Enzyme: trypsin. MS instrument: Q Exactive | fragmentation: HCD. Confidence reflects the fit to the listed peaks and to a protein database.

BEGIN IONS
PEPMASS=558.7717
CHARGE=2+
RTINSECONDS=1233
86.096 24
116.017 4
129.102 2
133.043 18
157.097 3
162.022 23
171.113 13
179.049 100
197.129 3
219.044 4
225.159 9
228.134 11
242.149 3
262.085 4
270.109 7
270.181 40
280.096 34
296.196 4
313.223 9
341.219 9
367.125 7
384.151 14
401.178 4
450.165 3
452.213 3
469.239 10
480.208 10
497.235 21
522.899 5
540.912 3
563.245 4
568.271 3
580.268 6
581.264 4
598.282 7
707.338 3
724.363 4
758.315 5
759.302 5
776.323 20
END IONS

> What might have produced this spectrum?
* LGVAPGDNLTC(+57.02) | very strong

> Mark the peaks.
179.049 = y1, 270.181 = b3, 280.096 = y2, 86.096 = imm(L/I), 497.235 = internal PGDNL, 776.323 = y7, 133.043 = imm(C(cam)), 384.151 = internal PGDN, 171.113 = b2, 228.134 = internal NL, 341.219 = b4, 313.223 = a4, 270.109 = internal PGD, 598.282 = internal PGDNLT, 758.315 = y7-H2O, 759.302 = y7-NH3, 262.085 = y2-H2O, 724.363 = b8, 157.097 = internal GV, 707.338 = b8-NH3, 129.102 = internal GV-CO

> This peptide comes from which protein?
Endochitinase CHI (CHI, O24603, Arabidopsis thaliana), residues 267 to 277 (other genes whose proteins hold it: 2).

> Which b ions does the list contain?
b2, b3, b4 and b8.

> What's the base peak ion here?
m/z 179.049 is due to y1, that is, the last residue (C), charge 1+.